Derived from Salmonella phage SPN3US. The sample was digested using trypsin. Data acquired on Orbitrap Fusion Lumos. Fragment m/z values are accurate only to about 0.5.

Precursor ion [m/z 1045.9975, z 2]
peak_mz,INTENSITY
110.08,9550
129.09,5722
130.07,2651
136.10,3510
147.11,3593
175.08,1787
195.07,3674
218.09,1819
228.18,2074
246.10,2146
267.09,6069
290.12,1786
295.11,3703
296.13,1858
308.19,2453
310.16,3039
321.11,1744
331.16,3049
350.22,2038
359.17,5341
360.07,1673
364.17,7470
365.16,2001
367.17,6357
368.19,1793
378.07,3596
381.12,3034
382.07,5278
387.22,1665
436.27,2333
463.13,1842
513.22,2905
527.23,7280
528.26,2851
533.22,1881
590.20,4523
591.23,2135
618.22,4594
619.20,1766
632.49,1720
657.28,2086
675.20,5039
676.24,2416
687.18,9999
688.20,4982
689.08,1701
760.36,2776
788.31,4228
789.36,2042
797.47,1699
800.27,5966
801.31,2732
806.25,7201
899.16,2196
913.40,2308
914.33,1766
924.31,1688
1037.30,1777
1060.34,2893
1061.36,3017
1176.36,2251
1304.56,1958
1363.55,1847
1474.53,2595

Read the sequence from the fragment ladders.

In neutral form, the 2+ precursor at m/z 1045.9975 has a mass of 2089.980 Da.

y fragments, read from the C-terminus, starting with one water and one proton (19.018):
y1 147.11: +128.09 = K/Q
y2 310.16: +163.05 = Y
y3 367.17: +57.01 = G
y4 527.23: +160.06 = C(+57.02)
y5 687.18: +159.95 = C(+57.02)
y6 800.27: +113.09 = L/I
y7 913.40: +113.13 = L/I
y8 1060.34: +146.94 = F
From the final y ion to the full peptide (MH+): 1030.65 = an unresolved gap

b series, read from the N-terminus, starting from a proton (1.007):
b2 295.11: +294.10 = possibly F + F, or F + M(+15.99), or M + Y, or M(+15.99) + M(+15.99) (order not shown)
b3 382.07: +86.96 = S
b5 618.22: +236.15 = possibly H + V (order not shown)
b6 675.20: +56.98 = G
b7 788.31: +113.11 = L/I

Joining the ladders at b 788.31 and y 1060.34: 243.35 = possibly D + K/Q, or E + N, or G + W, or R + S (order not shown)

Result: [294.10 Da]S[236.15 Da]GL[243.35 Da]FLLC[Carbamidomethyl]C[Carbamidomethyl]GY(K/Q), incomplete where a mass is shown. Mass does not tell L from I, so L stands for either.

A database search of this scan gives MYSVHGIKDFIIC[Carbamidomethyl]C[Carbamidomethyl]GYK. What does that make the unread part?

MY weighs 294.104, for the gap of 294.10.
VH weighs 236.127, for the gap of 236.15.
KD weighs 243.122, for the gap of 243.35.
Peptide mass: 2089.979 Da (calculated).

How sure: 99%
Peaks accounted for: 687.18 y5 | 110.08 imm H | 364.17 b3-H2O | 527.23 y4 | 806.25 y13++ | 367.17 y3 | 267.09 a2 | 800.27 y6 | 129.09 y1-H2O | 382.07 b3 | 675.20 b6 | 688.20 y5 M+1 | 618.22 b5 | 590.20 a5 or b10++ | 788.31 b7 | 295.11 b2 | 147.11 y1 | 136.10 imm Y | 310.16 y2 | 1060.34 y8 | 528.26 y4 M+1 | 760.36 a7 | 801.31 y6 M+1 | 676.24 b6 M+1 | 913.40 y7 | 899.16 y15++ | 657.28 b6-H2O | 789.36 b7 M+1 | 350.22 y3-NH3 | 365.16 b3-H2O M+1 | 463.13 b4-H2O | 368.19 y3 M+1 | 619.20 b5 M+1